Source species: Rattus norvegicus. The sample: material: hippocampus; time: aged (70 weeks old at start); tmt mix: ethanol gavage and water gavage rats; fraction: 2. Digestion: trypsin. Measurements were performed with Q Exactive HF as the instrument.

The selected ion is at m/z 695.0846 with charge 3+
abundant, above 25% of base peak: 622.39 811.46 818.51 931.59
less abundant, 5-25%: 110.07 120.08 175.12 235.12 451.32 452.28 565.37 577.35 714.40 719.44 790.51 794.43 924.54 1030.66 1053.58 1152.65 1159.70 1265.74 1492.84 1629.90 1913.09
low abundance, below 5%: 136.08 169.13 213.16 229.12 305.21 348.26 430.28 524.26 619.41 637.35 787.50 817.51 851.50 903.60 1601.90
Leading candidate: [+304.2071]-FLGPVIVEIPHFAALR
Confidence: 99%
Elemental formula: C95[13C]7H160N22[15N]2O22
Calculated mass: 2082.2315 Da
Backbone bonds with an ion: 13 of 15
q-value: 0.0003
Marked peaks: 811.46 y7; 818.51 b5; 622.39 b3; 931.59 b6; 1053.58 y9; 1152.65 y10; 790.51 a5; 714.40 y6; 924.54 y8; 577.35 y5; 719.44 b4; 565.37 b2; 1159.70 b8; 235.12 int PH; 452.28 b1; 1265.74 y11; 110.07 immonium H; 120.08 immonium F; 1030.66 b7; 794.43 y7-NH3; 175.12 y1; 305.21 tag ion; 430.28 y4; 229.12 int VE; 524.26 int PHFAA; 637.35 int PHFAAL; 213.16 int VI; 903.60 a6